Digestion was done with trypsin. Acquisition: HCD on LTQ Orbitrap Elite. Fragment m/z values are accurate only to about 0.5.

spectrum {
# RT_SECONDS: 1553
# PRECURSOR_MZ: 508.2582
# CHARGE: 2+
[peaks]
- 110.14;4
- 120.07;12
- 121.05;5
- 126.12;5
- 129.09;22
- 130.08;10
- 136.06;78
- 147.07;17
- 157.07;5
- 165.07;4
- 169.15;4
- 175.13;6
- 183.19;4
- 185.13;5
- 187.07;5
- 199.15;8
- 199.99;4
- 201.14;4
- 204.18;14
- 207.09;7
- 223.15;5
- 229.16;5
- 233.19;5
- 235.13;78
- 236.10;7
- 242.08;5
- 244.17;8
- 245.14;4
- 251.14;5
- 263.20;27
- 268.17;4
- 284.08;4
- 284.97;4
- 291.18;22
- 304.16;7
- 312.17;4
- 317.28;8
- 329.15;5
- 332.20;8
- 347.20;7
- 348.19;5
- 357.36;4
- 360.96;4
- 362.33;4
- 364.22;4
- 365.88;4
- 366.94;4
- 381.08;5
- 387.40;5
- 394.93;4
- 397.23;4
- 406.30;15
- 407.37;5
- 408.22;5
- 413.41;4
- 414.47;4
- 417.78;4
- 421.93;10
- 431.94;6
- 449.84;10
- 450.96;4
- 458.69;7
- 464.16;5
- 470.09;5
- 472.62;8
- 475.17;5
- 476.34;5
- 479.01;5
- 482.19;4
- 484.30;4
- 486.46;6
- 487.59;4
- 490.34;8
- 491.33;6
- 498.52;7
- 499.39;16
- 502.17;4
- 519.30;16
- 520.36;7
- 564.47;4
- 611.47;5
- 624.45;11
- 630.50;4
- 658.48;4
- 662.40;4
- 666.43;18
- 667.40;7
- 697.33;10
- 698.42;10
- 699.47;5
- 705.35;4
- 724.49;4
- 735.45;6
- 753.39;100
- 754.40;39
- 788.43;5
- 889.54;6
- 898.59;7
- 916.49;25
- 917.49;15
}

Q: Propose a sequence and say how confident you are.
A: VYSFIDSGK 99%

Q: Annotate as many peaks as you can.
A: 120.07 -> imm(F), 129.09 -> y1-H2O+, 136.06 -> imm(Y), 147.07 -> y1+, 204.18 -> y2+, 235.13 -> a2+, 263.20 -> b2+, 291.18 -> y3+, 332.20 -> b3-H2O+, 406.30 -> y4+, 407.37 -> y4+ M+1, 449.84 -> y8-H2O++, 499.39 -> prec-H2O++, 519.30 -> y5+, 520.36 -> y5+ M+1, 666.43 -> y6+, 667.40 -> y6+ M+1, 735.45 -> y7-H2O+, 753.39 -> y7+, 754.40 -> y7+ M+1, 916.49 -> y8+, 917.49 -> y8+ M+1